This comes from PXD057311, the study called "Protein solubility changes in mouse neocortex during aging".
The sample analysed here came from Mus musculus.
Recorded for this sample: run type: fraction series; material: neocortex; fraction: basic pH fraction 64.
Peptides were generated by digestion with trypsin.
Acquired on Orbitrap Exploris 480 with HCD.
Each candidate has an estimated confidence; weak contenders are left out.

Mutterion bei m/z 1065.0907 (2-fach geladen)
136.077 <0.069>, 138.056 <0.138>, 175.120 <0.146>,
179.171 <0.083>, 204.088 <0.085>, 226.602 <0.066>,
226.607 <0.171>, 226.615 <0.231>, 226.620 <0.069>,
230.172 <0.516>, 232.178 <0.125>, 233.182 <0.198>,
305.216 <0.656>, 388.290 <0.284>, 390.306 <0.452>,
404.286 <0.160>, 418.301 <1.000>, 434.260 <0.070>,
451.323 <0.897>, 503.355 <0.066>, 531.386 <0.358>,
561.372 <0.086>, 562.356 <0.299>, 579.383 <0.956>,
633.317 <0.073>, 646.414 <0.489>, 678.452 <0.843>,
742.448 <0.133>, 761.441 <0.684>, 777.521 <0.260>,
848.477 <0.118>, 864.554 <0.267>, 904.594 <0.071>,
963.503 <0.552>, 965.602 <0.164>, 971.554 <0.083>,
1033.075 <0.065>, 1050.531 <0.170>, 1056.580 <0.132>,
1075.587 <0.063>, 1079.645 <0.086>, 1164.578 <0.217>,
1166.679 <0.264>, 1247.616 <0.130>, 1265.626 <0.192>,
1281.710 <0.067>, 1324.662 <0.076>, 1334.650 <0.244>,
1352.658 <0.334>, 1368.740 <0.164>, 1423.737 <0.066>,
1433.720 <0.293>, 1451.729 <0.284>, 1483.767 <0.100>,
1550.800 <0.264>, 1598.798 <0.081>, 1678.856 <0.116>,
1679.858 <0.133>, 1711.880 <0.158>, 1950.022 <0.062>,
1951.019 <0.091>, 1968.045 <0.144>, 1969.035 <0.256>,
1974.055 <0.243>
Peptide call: [TMTpro]-ILDDSDSNTSVVQK[TMTpro]
Probability: 0.99
Next best: none in contention
Formula: C78[13C]14H155N19[15N]4O33 | Precursor mass error: +7.5 ppm | Intensity explained: 76% | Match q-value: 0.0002 | From protein: E3 SUMO-protein ligase RanBP2 (Ranbp2, Q9ERU9) | Position in protein: 721-734 | Organism: Mus musculus | Neutral mass: 2128.167 Da | Residues whose order the peaks leave open: none
Labelled peaks: 305.216 is whole tag; 390.306 is a_1; 418.301 is b_1; 451.323 is y_1; 531.386 is b_2; 561.372 is y_2-H2O; 562.356 is y_2-NH3; 579.383 is y_2; 646.414 is b_3; 678.452 is y_3; 761.441 is b_4; 777.521 is y_4; 848.477 is b_5; 864.554 is y_5; 963.503 is b_6; 965.602 is y_6; 1050.531 is b_7; 1056.580 is parent-NH3(2+); 1079.645 is y_7; 1164.578 is b_8; 1166.679 is y_8; 1247.616 is b_9-H2O; 1265.626 is b_9; 1281.710 is y_9; 1324.662 is a_10; 1334.650 is b_10-H2O; 1352.658 is b_10; 1368.740 is y_10; 1423.737 is a_11; 1433.720 is b_11-H2O; 1451.729 is b_11; 1483.767 is y_11; 1550.800 is b_12; 1598.798 is y_12; 1678.856 is b_13; 1679.858 is b_13+i; 1711.880 is y_13